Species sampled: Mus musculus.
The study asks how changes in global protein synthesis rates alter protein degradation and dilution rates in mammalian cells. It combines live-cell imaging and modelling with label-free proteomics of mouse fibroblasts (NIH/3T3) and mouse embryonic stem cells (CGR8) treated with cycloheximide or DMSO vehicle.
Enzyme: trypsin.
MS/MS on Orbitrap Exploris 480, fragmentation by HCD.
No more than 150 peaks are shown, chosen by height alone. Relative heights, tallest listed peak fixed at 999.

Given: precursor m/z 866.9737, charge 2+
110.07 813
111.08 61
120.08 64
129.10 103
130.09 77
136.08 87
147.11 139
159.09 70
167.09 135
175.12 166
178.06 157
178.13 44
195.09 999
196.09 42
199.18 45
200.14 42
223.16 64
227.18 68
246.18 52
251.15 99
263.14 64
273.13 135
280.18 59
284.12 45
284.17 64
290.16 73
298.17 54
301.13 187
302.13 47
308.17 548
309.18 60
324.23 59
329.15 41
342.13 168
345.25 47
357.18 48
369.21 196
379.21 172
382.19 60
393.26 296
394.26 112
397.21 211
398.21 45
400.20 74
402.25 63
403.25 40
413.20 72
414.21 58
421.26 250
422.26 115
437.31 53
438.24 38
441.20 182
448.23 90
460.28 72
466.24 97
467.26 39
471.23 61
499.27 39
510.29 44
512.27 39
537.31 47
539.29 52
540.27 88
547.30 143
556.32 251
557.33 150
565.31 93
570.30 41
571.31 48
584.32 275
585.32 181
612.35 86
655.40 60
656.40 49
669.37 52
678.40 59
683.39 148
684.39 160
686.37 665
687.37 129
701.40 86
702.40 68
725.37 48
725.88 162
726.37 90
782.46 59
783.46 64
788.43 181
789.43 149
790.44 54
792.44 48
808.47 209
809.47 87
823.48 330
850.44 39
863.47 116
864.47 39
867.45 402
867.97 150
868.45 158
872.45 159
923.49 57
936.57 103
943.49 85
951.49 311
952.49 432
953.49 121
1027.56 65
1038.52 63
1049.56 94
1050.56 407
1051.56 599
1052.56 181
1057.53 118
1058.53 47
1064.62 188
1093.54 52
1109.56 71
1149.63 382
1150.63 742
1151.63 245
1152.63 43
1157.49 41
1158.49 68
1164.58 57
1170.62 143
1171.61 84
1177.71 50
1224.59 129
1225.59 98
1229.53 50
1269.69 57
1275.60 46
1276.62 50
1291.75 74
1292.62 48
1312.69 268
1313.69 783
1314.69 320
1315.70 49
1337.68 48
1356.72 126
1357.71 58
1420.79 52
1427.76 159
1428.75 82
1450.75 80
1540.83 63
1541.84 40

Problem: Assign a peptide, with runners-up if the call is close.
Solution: LGLHYVVYSGLENIR, 99%

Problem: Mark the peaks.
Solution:
110.07: Imm-H
111.08: Imm-H isotope
136.08: Imm-Y
175.12: y1
357.18: internal LEN
393.26: a4
394.26: a4 isotope
400.20: internal HYV
402.25: y3
421.26: b4
422.26: b4 isotope
471.23: internal GLHY
499.27: internal HYVV
556.32: a5
557.33: a5 isotope
584.32: b5
585.32: b5 isotope
683.39: b6
701.40: y6
702.40: y6 isotope
725.37: y12++
782.46: b7
788.43: y7
789.43: y7 isotope
790.44: y7 2nd isotope
951.49: y8
1050.56: y9
1149.63: y10
1312.69: y11
1313.69: b12-H2O
1314.69: b12-H2O isotope
1315.70: b12-H2O 2nd isotope
1540.83: b14-H2O
1541.84: b14-H2O isotope
Likely co-fragmented peptide: GHIASVLNAWPEDVVK, charge 2, m/z 867.96; its peaks: y1 147.11, b2 195.09, y2 246.18, b3 308.17, y3 345.25, b4 379.21, y4 460.28, b5 466.24, b6 565.31, b7 678.40, y6 686.37, b8 792.44, b9 863.47, y7 872.45, y8 943.49, b10 1049.56, y9 1057.53, y10 1170.62, y11 1269.69, y12 1356.72, y13 1427.76